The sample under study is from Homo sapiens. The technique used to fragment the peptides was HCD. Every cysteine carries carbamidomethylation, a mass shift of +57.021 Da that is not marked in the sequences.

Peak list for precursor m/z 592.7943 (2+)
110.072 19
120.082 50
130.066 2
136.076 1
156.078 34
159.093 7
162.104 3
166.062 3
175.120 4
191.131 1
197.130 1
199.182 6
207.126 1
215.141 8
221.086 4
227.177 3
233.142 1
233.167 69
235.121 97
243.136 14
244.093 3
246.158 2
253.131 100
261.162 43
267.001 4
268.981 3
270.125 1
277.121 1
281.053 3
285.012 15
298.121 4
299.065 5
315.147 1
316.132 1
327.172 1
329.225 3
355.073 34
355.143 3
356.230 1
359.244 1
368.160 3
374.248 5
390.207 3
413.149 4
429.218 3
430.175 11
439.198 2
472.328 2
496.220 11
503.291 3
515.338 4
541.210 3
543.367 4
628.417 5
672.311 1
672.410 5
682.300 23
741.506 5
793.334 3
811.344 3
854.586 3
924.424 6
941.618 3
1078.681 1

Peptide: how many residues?
10 residues.

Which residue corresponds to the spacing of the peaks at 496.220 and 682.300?
The two peaks differ by 186.080; this matches tryptophan (W), residue mass 186.079.

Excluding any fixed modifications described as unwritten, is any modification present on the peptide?
No, none.

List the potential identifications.
FLLEWGADPH
Estimated confidence: 0.99

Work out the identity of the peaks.
imm H (110.072), imm F (120.082), y1 (156.078), imm W (159.093), internal LL-CO (199.182), internal LE-CO (215.141), internal LL (227.177), a2 (233.167), y2-H2O (235.121), internal LE (243.136), internal GAD (244.093), y2 (253.131), b2 (261.162), internal EW-H2O (298.121), internal WGA (315.147), internal EW (316.132), y3 (368.160), b3 (374.248), internal LEW (429.218), internal WGAD (430.175), y4 (439.198), y5 (496.220), b4 (503.291), y6 (682.300), y7-H2O (793.334), y7 (811.344), y8 (924.424)

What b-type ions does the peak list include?
b2, b3 and b4.